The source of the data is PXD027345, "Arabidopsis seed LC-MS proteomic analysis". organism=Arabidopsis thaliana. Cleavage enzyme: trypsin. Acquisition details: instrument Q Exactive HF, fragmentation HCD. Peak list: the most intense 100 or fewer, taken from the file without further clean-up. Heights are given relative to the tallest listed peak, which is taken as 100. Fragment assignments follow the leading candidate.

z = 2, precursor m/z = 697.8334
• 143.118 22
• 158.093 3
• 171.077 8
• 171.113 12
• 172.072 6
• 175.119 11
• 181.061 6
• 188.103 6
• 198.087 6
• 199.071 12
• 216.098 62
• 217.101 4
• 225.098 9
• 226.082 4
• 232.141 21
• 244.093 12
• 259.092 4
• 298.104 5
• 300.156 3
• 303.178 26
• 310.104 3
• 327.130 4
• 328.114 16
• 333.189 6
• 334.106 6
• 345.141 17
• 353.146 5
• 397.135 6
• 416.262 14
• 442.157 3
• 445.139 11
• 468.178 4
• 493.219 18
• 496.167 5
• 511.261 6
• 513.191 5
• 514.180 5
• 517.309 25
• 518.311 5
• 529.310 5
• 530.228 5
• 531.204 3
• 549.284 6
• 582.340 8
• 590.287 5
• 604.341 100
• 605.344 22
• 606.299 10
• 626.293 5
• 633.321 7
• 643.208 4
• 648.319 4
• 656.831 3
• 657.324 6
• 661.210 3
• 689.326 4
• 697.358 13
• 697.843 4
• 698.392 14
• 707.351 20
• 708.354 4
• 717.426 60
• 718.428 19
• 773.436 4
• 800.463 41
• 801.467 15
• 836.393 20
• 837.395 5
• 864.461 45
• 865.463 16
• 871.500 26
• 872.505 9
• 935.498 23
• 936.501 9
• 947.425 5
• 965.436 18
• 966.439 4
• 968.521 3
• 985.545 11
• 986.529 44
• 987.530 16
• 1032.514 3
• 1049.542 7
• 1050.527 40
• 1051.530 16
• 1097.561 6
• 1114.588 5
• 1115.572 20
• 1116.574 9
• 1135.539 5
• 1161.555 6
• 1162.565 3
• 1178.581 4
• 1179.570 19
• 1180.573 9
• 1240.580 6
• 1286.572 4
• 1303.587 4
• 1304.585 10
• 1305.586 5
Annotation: 175.119 y1+, 232.141 y2+, 303.178 y3+, 416.262 y4+, 517.309 y5+, 604.341 y6+, 717.426 y7+, 864.461 y8+, 935.498 y9+, 1050.527 y10+, 1179.570 y11+, 590.287 y11++, 216.098 b2+, 345.141 b3+, 531.204 b5+, 158.093 y1-NH3+, 800.463 y8-CH4SO+, 871.500 y9-CH4SO+, 986.529 y10-CH4SO+, 1032.514 y10-H2O+, 1115.572 y11-CH4SO+, 1161.555 y11-H2O+, 198.087 b2-H2O+, 199.071 b2-NH3+, 327.130 b3-H2O+, 328.114 b3-NH3+, 442.157 b4-H2O+, 513.191 b5-H2O+, 514.180 b5-NH3+, 661.210 b6-NH3+, 188.103 a2+, 689.326 parent-NH3++, 226.082 int. NE-H2O, 244.093 int. NE, 334.106 int. N[Deamidated]AM[Oxidation], 217.101 b2+ 13C, 518.311 y5+ 13C, 605.344 y6+ 13C, 718.428 y7+ 13C, 801.467 y8-CH4SO+ 13C, 865.463 y8+ 13C, 872.505 y9-CH4SO+ 13C, 936.501 y9+ 13C, 987.530 y10-CH4SO+ 13C, 1051.530 y10+ 13C, 1116.574 y11-CH4SO+ 13C, 1162.565 y11-H2O+ 13C, 1180.573 y11+ 13C
Peptide: TNEN[Deamidated]AM[Oxidation]ISTLAGR
Confidence: 99%
Modifications: deamidation on N4 and oxidation on M6
Chemical formula: C55H95N17O23S
Theoretical neutral mass: 1393.6507 Da
Mass error: +1.1 ppm
Matched intensity: 69%
Backbone bonds with an ion: 11 of 12
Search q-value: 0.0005
Observed mass: 1393.652 Da